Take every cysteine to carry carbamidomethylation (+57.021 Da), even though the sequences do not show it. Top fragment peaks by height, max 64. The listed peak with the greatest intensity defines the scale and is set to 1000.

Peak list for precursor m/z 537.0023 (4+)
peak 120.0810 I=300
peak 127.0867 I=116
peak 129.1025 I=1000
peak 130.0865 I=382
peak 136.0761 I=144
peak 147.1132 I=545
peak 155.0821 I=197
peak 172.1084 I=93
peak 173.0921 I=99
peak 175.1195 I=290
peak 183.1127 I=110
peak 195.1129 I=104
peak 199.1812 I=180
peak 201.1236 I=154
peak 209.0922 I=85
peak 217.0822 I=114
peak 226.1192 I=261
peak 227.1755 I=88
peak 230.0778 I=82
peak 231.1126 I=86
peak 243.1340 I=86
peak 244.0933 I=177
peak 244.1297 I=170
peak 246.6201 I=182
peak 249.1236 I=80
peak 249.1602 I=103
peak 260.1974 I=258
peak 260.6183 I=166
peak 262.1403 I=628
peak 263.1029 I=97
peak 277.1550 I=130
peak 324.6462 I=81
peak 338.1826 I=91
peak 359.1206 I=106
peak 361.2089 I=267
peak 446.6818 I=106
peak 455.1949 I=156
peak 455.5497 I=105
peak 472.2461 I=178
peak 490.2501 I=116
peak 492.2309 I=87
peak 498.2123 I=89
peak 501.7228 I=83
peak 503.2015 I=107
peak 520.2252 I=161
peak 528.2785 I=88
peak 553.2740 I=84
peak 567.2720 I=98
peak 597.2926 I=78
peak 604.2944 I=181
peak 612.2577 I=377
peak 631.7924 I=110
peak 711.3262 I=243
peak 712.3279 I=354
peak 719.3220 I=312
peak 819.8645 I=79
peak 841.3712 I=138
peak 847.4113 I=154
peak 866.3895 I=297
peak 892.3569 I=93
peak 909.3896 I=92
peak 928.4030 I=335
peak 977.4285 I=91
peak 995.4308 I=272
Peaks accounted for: 129.1025 y1-H2O, 262.1403 y2, 147.1132 y1, 130.0865 y1-NH3, 719.3220 y6, 120.0810 immonium F, 866.3895 y7, 995.4308 y8, 361.2089 y3, 604.2944 y5, 472.2461 y4-H2O, 244.0933 internal NE, 244.1297 y2-H2O, 260.6183 b4-NH3++, 520.2252 b4-NH3, 455.1949 b7++, 490.2501 y4, 631.7924 b10-NH3++, 446.6818 b7-NH3++, 359.1206 internal DNE, 567.2720 b9-NH3++, 263.1029 internal FD, 892.3569 b7-NH3, 172.1084 b1, 909.3896 b7, 977.4285 y8-H2O, 243.1340 internal IE, 230.0778 internal DN, 324.6462 b5-NH3++, 819.8645 b13-NH3++
Sequences that fit:
#1 (+43.01)-KNNHQEDKIEFDNEVDK, very high
Cleavages seen: 10 of 16
Protein: Receptor-type tyrosine-protein phosphatase C (PTPRC, P08575)
Protein positions: 1238-1254
Taxon: Homo sapiens
Observed mass: 2143.980 Da
Order not shown by the fragments: N2-D7, K8-I9

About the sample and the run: Species: Homo sapiens. Sample conditions: clinical group: histologically normal; time: adult; material: CD4+ T cells; extract: basic reversed-phase peptide fractionation; method: basic reversed-phase fractionation, LTQ Orbitrap Elite; fraction: 04. Digest: trypsin. For these spectra the fragmentation method was HCD.